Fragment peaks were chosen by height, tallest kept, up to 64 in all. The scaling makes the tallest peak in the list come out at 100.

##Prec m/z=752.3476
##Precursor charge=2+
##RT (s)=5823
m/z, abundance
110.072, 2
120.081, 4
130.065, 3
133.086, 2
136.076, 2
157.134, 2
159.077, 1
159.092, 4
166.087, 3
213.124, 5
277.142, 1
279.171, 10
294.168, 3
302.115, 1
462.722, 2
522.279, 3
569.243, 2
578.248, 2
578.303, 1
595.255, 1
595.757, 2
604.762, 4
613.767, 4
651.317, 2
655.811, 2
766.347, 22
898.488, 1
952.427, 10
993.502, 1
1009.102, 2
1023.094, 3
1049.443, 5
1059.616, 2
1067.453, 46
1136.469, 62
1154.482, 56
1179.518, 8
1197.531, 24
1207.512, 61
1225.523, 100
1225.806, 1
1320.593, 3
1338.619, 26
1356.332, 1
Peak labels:
- y1, 166.087
- y2, 279.171
- b2, 294.168
- b4, 522.279
- b5, 651.317
- b6, 766.347
- b7, 952.427
- b8, 1067.453
- b9, 1154.482
- b10, 1225.523
- b11, 1338.619
- b2-NH3, 277.142
- b8-H2O, 1049.443
- b9-H2O, 1136.469
- b10-H2O, 1207.512
- b11-H2O, 1320.593
- a10, 1197.531
- int(SA), 159.077
- int(DW), 302.115
- imm(H), 110.072
- imm(F), 120.081
- imm(W), 159.092
Candidate: HRLDEDWDSALF (0.99)
Modifications: none
Elemental formula: C67H94N18O22
Bonds covered: 9 of 11
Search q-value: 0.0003
Protein: Cyclic AMP-dependent transcription factor ATF-6 alpha (ATF6, P18850)
Organism: Homo sapiens
Residues the ladder does not order: H1-R2, L3-D4

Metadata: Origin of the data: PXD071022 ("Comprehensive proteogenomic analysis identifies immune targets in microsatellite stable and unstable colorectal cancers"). Species of origin: Homo sapiens. HLA class I immunopeptidomics of primary colorectal tumours was combined with matched RNA-seq. The aim was to find tumour-associated and aberrantly expressed tumour-specific antigens, and to test whether microsatellite-stable tumours are antigen poor compared with microsatellite-unstable ones. Each tumour gave one immunoprecipitation, injected twice. The sample: material: primary tumor tissue (colon); clinical group: colorectal adenocarcinoma; extract: HLA class I peptides (W6/32 immunoprecipitation). The workflow contained no protease digestion step. The mass spectrometer was Orbitrap Ascend.